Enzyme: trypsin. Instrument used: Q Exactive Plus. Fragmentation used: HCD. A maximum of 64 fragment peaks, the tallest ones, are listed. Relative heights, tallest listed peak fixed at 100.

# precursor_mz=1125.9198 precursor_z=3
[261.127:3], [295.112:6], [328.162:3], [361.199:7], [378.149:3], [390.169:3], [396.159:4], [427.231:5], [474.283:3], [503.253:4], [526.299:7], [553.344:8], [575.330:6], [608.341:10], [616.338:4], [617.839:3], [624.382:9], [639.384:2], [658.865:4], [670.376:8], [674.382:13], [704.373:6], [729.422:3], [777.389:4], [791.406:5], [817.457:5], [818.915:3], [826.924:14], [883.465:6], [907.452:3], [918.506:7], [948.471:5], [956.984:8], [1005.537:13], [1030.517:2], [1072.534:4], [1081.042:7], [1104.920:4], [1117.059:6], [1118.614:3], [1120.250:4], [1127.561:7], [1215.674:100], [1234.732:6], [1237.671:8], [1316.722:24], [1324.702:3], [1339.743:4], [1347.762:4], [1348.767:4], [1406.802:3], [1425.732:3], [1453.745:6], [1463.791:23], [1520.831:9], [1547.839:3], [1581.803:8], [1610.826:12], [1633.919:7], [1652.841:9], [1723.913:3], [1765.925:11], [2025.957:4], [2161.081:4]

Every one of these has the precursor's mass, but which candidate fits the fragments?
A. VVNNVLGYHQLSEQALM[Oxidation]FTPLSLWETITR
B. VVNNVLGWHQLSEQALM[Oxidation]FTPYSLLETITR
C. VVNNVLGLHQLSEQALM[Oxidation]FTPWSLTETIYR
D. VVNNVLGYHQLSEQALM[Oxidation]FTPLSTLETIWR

D (VVNNVLGYHQLSEQALM[Oxidation]FTPLSTLETIWR). Matched b and y ions: 27 for A, 4 for B, 5 for C and 32 for D.

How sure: 99%
Labelled peaks: 261.13: internal-LM[Oxidation] | 295.11: internal-M[Oxidation]F | 328.16: internal-VNN | 361.20: y_2 | 378.15: internal-M[Oxidation]FT-18 | 396.16: internal-M[Oxidation]FT | 427.23: b_4 | 474.28: y_3 | 526.30: b_5 | 575.33: y_4 | 608.34: y_10^2 | 639.38: b_6 | 658.87: y_11^2 | 704.37: y_5 | 791.41: b_14^2 | 817.46: y_6 | 826.92: b_15^2 | 883.47: b_16^2 | 918.51: y_7 | 948.47: b_17-17^2 | 956.98: b_17^2 | 1005.54: y_8 | 1030.52: b_18^2 | 1072.53: b_19-17^2 | 1081.04: b_19^2 | 1118.61: y_9 | 1120.25: p-17^3 | 1215.67: y_10 | 1237.67: b_11 | 1316.72: y_11 | 1324.70: b_12 | 1425.73: y_24^2 | 1453.75: b_13 | 1463.79: y_12 | 1581.80: b_14 | 1610.83: y_13 | 1652.84: b_15 | 1723.91: y_14 | 1765.93: b_16 | 2161.08: b_19